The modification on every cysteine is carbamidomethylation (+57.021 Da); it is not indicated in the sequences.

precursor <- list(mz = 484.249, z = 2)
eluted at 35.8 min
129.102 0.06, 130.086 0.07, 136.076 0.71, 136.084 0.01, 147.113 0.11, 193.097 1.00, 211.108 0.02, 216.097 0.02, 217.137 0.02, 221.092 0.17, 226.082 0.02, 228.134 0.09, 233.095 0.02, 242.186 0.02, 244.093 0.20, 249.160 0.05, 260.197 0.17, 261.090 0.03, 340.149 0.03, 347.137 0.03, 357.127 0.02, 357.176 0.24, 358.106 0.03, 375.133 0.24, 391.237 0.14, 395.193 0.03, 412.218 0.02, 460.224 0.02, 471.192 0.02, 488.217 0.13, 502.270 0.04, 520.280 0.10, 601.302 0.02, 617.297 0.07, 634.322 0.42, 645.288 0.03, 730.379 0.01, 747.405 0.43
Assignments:
193.097 → a2
136.076 → imm(Y)
747.405 → y6
634.322 → y5
357.176 → int(INE)
375.133 → int(NEM)
244.093 → int(NE)
221.092 → b2
260.197 → y2
391.237 → y3
488.217 → int(INEM)
147.113 → y1
520.280 → y4
228.134 → int(IN)
617.297 → y5-NH3
130.086 → y1-NH3
129.102 → y1-H2O
502.270 → y4-H2O
261.090 → int(EM)
226.082 → int(NE-H2O)
233.095 → int(EM-CO)
242.186 → y2-H2O
216.097 → int(NE-CO)
730.379 → y6-NH3
Putative peptide: GYINEMLK
Confidence in the match: secure
PTMs: none | Calculated mass: 966.4845 Da | Bonds covered: 6 of 7 | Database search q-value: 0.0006 | Protein: Lactase-like protein (LCTL, Q6UWM7) | Protein positions: 434-441 | Species: Homo sapiens | Residues the ladder does not order: G1-Y2

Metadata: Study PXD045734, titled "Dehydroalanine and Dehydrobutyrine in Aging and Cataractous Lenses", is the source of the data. The sample derives from Homo sapiens. The sample: material: lens fiber cells; extract: urea-insoluble fraction. The digestion used trypsin. Recorded with HCD fragmentation (instrument: Q Exactive).